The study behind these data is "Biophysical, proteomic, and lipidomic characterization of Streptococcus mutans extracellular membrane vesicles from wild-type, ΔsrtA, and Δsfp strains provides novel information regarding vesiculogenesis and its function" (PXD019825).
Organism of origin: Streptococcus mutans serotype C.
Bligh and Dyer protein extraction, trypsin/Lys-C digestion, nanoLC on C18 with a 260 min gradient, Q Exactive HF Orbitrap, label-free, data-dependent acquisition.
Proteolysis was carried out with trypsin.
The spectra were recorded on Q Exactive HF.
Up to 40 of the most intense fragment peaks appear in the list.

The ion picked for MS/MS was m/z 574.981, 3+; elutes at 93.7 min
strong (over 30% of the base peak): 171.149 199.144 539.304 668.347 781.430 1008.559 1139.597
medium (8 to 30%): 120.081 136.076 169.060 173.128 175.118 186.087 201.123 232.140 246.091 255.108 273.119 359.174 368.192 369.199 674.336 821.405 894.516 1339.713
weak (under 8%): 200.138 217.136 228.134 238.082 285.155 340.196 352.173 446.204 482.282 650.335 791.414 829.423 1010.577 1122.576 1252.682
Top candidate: VVGQSIMNIIEGIHGR
Confidence: confident
Share of listed intensity explained: 88%
Bonds covered: 13 of 15
Order taken from the database: G3-Q4
Peak assignments:
171.149  a2
173.128  SI-CO internal
175.118  y1
186.087  GQ internal
199.144  b2
200.138  NI-CO internal
201.123  SI internal
228.134  NI internal
232.140  y2
246.091  MN internal
255.108  GQS-H2O internal
273.119  GQS internal
285.155  VGQ internal
352.173  y3-NH3
359.174  IMN internal
369.199  y3
446.204  SIMN internal
482.282  y4
539.304  y5
650.335  y6-H2O
668.347  y6
781.430  y7
829.423  b8
894.516  y8
1008.559  y9
1122.576  y10-NH3
1139.597  y10
1252.682  y11
1339.713  y12